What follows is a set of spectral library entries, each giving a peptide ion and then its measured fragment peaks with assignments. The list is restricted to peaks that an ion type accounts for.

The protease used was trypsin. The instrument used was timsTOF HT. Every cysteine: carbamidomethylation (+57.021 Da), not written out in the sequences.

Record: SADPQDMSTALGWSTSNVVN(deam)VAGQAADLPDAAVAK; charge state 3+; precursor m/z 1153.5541
499.214 101 b5
614.242 115 b6
649.347 149 y14^2
671.371 708 y7
745.285 322 b7
784.463 151 y8
832.311 154 b8
899.489 235 y9
933.357 206 b9
955.992 155 y20^2
970.522 225 y10
1004.403 110 b10
1005.403 138 b10 13C
1041.551 230 y11
1117.478 241 b11
1226.637 133 y13
1228.133 171 y25^2
1357.667 64 y28^2
1360.575 127 b13
1511.782 310 y16
1610.853 340 y17
1823.947 193 y19
1910.980 321 y20
1947.894 105 b19
2099.063 999 y22
2342.163 836 y24
2526.291 77 y26
Match probability: 0.95

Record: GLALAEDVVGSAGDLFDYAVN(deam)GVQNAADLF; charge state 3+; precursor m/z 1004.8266
279.171 153 y2
394.197 83 y3
426.268 136 b5
555.309 160 b6
650.322 111 y6
670.339 266 b7
769.408 680 b8
778.372 173 y7
840.483 96 a9
850.480 74 b9-H2O
868.480 999 b9
925.496 300 b10
934.451 95 y9
1012.526 238 b11
1049.495 376 y10
1083.565 112 b12
1148.562 154 y11
1255.616 79 b14
1630.795 97 b17
1765.873 158 a18
1793.870 548 b18
1963.966 366 b20
2060.954 79 b21-H2O
2136.018 98 b22
2235.088 180 b23
2548.221 176 b26
2601.251 73 b27-H2O
2734.285 115 b28
Match probability: 0.98

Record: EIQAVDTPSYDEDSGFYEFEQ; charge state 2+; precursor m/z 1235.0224
353.182 119 b3-H2O
371.194 71 b3
423.189 371 y3
442.235 290 b4
513.303 148 a5
541.294 174 b5
552.231 94 y4
656.327 257 b6
715.295 485 y5
729.378 79 a7
739.356 74 b7-H2O
757.376 999 b7
941.457 67 b9
1365.500 138 y11
2046.845 152 b18
2322.969 284 b20
Match probability: 0.99

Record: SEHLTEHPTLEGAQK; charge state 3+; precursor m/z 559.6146
354.141 76 b3
422.228 75 y8^2
467.226 44 b4
481.240 22 internal-EHLT
515.244 35 y5-NH3
516.739 26 b9^2
532.271 80 y5
550.261 21 b5-H2O
568.271 34 b5
573.281 25 b10^2
645.359 83 y6
662.352 109 y12^2
679.301 26 b6-H2O
692.827 23 b13-H2O^2
697.315 109 b6
701.831 65 b13^2
728.399 63 y7-H2O
746.406 95 y7
765.867 20 b14^2
806.386 62 a7
826.442 30 y8-NH3
834.375 102 b7
843.457 113 y8
980.527 26 y9
1032.487 27 b9
1210.615 124 y11
1274.608 70 b11
1331.620 138 b12
1442.735 91 y13-H2O
1460.752 455 y13
1676.828 999 precursor
Match probability: 0.99